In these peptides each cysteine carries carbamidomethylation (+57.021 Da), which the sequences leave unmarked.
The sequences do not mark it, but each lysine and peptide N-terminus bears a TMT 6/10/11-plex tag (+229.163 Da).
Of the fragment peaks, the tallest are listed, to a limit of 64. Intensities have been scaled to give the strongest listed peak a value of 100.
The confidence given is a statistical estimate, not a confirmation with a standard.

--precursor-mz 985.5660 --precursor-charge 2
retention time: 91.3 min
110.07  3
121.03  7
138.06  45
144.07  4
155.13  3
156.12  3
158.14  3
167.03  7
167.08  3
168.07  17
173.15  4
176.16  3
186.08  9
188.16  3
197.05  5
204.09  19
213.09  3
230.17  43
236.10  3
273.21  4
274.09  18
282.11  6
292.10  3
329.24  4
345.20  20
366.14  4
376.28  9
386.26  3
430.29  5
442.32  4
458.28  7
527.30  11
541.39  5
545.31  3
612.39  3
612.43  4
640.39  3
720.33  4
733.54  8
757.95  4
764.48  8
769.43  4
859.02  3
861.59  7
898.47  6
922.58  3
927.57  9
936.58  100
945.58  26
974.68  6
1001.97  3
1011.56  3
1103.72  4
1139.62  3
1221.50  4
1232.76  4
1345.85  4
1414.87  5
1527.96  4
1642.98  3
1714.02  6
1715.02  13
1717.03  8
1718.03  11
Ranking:
* DLS[Phospho]LEEIQKK: 0.99
Chemical formula: C76[13C]12H152N16[15N]3O28P; Precursor mass error: +3.5 ppm; Matched intensity: 47%; Bond coverage: 9 of 9; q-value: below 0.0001; Residues the ladder does not order: none
Peak labels: 230.17 whole tag | 345.20 b1 | 376.28 y1 | 430.29 a2 | 458.28 b2 | 527.30 b3-98 | 640.39 b4-98 | 733.54 y2 | 764.48 y9-98^2 | 769.43 b5-98 | 861.59 y3 | 898.47 b6-98 | 936.58 p-98^2 | 974.68 y4 | 1011.56 b7-98 | 1103.72 y5 | 1139.62 b8-98 | 1232.76 y6 | 1345.85 y7 | 1414.87 y8-98 | 1527.96 y9-98

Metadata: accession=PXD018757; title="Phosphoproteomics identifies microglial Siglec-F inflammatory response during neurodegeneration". organism=Mus musculus. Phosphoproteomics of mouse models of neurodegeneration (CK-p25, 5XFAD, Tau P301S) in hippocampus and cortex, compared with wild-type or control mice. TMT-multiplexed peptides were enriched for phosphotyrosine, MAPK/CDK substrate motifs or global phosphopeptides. Sample details: method: TMT labelled, phosphopeptide enrichment, LC-MS/MS. Proteins were cut into peptides with trypsin. Fragmented using HCD.